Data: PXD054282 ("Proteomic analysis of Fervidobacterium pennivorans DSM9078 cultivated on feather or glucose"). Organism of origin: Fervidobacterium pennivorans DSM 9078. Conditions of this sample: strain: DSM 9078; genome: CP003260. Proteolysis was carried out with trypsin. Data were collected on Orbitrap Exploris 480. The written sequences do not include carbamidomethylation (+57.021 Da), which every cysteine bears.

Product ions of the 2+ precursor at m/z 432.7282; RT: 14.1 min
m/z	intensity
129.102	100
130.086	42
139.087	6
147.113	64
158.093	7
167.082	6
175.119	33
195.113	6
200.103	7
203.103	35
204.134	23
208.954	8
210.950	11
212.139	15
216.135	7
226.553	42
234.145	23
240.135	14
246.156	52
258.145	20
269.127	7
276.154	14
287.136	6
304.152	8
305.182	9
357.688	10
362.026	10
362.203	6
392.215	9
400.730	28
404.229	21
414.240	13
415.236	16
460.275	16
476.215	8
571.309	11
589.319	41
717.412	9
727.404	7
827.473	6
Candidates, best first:
1. M[Oxidation]KEALEK - confident, 99%
PTMs: oxidation on M1; Explained intensity: 47%; Bond coverage: 6 of 6; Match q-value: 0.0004; From protein: L-glutamate gamma-semialdehyde dehydrogenase (Ferpe_1995, H9UEV0); Protein positions: 30-36; Protein's organism: Fervidobacterium pennivorans; Precursor neutral mass: 863.442 Da
Explained peaks: 147.11 -> y1 +K, 276.15 -> y2 +E, 460.28 -> y4 +AL, 589.32 -> y5 +E, 717.41 -> y6 +K, 476.22 -> b4, 129.10 -> y1-H2O, 130.09 -> y1-NH3, 258.15 -> y2-H2O, 571.31 -> y5-H2O, 212.14 -> b2-CH4SO, 400.73 -> p-CH4SO++